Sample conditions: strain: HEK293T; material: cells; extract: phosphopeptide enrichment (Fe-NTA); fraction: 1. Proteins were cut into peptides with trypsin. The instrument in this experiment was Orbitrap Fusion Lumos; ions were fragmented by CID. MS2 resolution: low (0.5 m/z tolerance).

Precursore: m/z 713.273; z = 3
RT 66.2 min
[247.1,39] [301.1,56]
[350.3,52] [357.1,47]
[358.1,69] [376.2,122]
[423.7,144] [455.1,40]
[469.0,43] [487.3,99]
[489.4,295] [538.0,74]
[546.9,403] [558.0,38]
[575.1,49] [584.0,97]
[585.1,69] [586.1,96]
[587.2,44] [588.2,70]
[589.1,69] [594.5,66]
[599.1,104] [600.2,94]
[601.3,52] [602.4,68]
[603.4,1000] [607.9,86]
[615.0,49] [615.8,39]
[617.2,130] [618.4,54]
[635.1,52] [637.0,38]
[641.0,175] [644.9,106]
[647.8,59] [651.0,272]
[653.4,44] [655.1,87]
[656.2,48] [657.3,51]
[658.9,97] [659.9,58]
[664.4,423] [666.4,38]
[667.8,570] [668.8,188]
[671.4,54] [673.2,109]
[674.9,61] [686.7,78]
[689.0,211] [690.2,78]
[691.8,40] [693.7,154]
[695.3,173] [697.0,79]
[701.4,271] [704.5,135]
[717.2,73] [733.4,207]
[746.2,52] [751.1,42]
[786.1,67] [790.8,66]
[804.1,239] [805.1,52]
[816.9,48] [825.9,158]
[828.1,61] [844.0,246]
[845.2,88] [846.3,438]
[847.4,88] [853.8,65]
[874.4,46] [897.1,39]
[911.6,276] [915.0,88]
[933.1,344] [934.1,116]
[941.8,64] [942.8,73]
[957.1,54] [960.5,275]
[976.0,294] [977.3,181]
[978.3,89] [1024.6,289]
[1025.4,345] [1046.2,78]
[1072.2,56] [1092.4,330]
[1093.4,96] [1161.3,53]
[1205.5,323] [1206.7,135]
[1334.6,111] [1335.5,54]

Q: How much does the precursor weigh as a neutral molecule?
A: A neutral mass of 2136.797 Da follows from (m/z − 1.00728) × 3.

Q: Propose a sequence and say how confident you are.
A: (+229.16)-AADTEEMDIEMDS(+79.97)GDEA (confident, 99%)

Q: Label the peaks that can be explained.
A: 558.0: y5; 804.1: y7; 933.1: y8; 1046.2: y9; 1161.3: y10; 301.1: b1; 487.3: b3; 588.2: b4; 717.2: b5; 846.3: b6; 977.3: b7; 1092.4: b8; 546.9: b8^2+; 1205.5: b9; 603.4: b9^2+; 1334.6: b10; 667.8: b10^2+; 733.4: b11^2+; 790.8: b12^2+; 960.5: b15^2+; 1025.4: b16^2+; 575.1: y6-98; 655.1: y6-18; 786.1: y7-18; 658.9: b10-18^2+; 853.8: b14-98^2+; 911.6: b15-98^2+; 976.0: b16-98^2+; 656.2: y6-18 13C; 805.1: y7 13C; 847.4: b6 13C; 934.1: y8 13C; 978.3: b7 13C; 1093.4: b8 13C; 1206.7: b9 13C; 1335.5: b10 13C

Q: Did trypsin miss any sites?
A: Missed cleavages: none.

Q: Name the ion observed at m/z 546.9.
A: You are looking at b8^2+ at m/z 546.9, which corresponds to the first 8 residues (AADTEEMD), charge 2+.

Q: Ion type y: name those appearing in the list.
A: y5, y7, y8, y9 and y10.